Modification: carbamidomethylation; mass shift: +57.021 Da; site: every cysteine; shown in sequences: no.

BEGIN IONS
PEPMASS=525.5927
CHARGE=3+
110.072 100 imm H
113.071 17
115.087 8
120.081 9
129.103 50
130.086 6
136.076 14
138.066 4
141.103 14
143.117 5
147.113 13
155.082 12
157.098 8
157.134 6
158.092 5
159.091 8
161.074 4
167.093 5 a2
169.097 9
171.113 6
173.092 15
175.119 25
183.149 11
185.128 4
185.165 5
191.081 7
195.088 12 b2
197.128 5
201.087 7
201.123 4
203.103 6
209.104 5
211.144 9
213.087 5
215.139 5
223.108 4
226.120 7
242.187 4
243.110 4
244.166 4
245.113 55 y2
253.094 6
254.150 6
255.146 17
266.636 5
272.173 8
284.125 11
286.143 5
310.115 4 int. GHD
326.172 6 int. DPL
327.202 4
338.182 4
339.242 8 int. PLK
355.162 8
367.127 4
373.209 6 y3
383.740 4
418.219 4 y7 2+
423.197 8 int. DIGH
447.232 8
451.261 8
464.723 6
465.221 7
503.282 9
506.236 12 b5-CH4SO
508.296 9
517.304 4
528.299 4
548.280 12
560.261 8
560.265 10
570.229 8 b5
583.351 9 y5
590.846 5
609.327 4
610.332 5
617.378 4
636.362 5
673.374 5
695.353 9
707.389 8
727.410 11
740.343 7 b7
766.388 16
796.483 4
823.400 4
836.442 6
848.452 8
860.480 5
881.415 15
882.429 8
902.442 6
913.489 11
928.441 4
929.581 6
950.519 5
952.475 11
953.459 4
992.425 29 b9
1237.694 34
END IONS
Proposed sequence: HGLM[+15.9949]DIGHDPLKPE
Estimated confidence: 90%
Modifications: oxidation on M4
Calculated mass: 1573.7559 Da
Explained intensity: 28%
Cleavages seen: 6 of 13
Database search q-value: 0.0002
Protein match: DUF3140 domain-containing protein (SRIMR7_38495, A0ABY3ZE10)
Residues the ladder does not order: H1-G2, L3-D5, I6-G7, H8-D9, P10-L11, P13-E14

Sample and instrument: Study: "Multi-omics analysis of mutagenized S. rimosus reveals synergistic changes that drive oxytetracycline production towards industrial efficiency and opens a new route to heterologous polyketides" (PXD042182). The sample derives from Streptomyces rimosus subsp. rimosus. Protease used: trypsin. Run on Q Exactive HF. Fragment peaks have been charge-reduced to 1+ wherever their charge could be determined.